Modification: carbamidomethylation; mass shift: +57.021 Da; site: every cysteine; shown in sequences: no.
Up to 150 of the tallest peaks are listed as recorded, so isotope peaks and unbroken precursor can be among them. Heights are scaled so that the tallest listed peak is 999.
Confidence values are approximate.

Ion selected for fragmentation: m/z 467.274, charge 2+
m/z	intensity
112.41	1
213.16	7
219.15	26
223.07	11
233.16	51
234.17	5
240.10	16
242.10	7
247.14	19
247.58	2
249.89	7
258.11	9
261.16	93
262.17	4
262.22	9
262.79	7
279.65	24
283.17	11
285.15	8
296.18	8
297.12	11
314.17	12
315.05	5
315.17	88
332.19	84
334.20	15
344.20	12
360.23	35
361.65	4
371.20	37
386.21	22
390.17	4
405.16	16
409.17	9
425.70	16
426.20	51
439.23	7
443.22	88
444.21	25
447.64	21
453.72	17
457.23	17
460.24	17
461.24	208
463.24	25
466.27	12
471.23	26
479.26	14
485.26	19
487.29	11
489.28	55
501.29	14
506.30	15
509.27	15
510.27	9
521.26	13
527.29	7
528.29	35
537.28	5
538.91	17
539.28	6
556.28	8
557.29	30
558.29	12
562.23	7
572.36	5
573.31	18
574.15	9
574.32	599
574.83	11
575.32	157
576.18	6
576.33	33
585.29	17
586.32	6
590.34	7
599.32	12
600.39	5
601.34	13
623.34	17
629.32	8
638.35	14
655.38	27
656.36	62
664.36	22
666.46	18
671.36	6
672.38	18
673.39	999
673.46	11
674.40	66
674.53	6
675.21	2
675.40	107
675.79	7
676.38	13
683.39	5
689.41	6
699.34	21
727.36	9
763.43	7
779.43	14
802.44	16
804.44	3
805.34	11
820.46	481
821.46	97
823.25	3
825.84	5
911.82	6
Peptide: IFVLEQGK
Certainty: confident, 99%
PTMs: none
Elemental formula: C44H72N10O12
Theoretical neutral mass: 932.5331 Da
Matched intensity: 73%
Bonds covered: 5 of 7
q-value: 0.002
Residues the ladder does not order: Q6-K8
Matched peaks: int. VL (213.16), a(2) (233.16), a(2)+i (234.17), b(2) (261.16), y(3)-NH3 (315.17), y(3) (332.19), b(3) (360.23), y(4)-H2O (443.22), y(4)-NH3 (444.21), y(4) (461.24), y(5)-NH3 (557.29), y(5)-NH3+i (558.29), y(5) (574.32), y(5)+i (575.32), y(5)+2i (576.33), y(6)-H2O (655.38), y(6)-NH3 (656.36), y(6) (673.39), y(6)+i (674.40), y(7)-H2O (802.44), y(7) (820.46), y(7)+i (821.46)

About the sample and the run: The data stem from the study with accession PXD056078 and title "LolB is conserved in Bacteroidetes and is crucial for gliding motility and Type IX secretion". The material is from Flavobacterium johnsoniae. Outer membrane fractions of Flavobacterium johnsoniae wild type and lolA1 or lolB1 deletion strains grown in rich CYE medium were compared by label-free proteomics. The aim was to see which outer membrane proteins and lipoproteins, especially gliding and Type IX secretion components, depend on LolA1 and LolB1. Membranes pelleted by ultracentrifugation, inner membrane solubilized with N-lauroylsarcosine; FASP trypsin digestion; nanoElute2 60 min gradient, C18 25 cm column; timsTOF Pro PASEF; PEAKS label-free quantification. Protease: trypsin. Analysis was carried out on timsTOF Pro.